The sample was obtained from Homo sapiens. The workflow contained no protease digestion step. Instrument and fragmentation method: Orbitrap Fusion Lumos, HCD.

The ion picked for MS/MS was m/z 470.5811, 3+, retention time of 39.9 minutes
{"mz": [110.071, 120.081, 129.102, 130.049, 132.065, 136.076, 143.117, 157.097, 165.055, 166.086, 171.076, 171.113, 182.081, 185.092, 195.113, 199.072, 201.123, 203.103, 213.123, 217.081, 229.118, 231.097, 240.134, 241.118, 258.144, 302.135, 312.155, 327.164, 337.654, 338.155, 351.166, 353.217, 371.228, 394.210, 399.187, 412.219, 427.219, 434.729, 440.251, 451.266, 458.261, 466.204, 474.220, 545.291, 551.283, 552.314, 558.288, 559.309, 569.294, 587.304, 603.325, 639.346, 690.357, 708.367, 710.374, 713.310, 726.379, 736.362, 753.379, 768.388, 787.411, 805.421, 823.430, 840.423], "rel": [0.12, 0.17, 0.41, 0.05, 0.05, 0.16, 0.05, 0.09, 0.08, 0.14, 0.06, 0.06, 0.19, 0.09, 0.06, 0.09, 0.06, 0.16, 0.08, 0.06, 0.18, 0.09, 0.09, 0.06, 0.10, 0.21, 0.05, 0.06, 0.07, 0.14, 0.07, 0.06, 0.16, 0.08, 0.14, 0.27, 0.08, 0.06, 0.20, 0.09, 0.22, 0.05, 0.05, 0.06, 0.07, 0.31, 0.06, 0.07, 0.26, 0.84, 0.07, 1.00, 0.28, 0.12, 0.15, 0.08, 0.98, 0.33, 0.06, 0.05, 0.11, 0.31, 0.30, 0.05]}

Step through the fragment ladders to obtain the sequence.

The precursor at m/z 470.5811 with charge 3+ has a neutral mass of 1408.721 Da.

The y-ion series, read from the C-terminus, with a start of 19.018 (water plus a proton):
y1 182.081: +163.063 = Y
y3 451.266: +269.185 = possibly L/I + R (order not shown)
y4 552.314: +101.048 = T
y5 639.346: +87.032 = S
y6 726.379: +87.033 = S
y7 823.430: +97.051 = P
Delta mass, final y ion to intact peptide (MH+): 586.30 = an unread stretch

b ladder, starting at 1.007 for a proton, read from the N-terminus:
b2 258.144: +257.137 = possibly E + K, or R + T (order not shown)
b3 371.228: +113.084 = L/I
b4 458.261: +87.033 = S
b5 587.304: +129.043 = E

Sequence with mass gaps: [gap 257.137]LSEPSST[gap 269.185]Y. L is written for L/I.

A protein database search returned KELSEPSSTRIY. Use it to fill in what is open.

Gap 257.137 -> KE (257.138)
Gap 269.185 -> RI (269.185)
Its calculated mass is 1408.720 Da, and the precursor gives 1408.721.

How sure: 99%
Ion assignments: imm. Y at 136.076, PS-CO internal at 157.097, y1 at 182.081, PS internal at 185.092, SE-H2O internal at 199.072, LS internal at 201.123, SE internal at 217.081, b2-H2O at 240.134, b2-NH3 at 241.118, b2 at 258.144, b3-H2O at 353.217, b3 at 371.228, y7^2 at 412.219, LSEP internal at 427.219, b4-H2O at 440.251, y3 at 451.266, b4 at 458.261, y4 at 552.314, b10^2 at 558.288, a5 at 559.309, b5-H2O at 569.294, b5 at 587.304, y5 at 639.346, y6-H2O at 708.367, y6 at 726.379, b7-H2O at 753.379, y7-H2O at 805.421, y7 at 823.430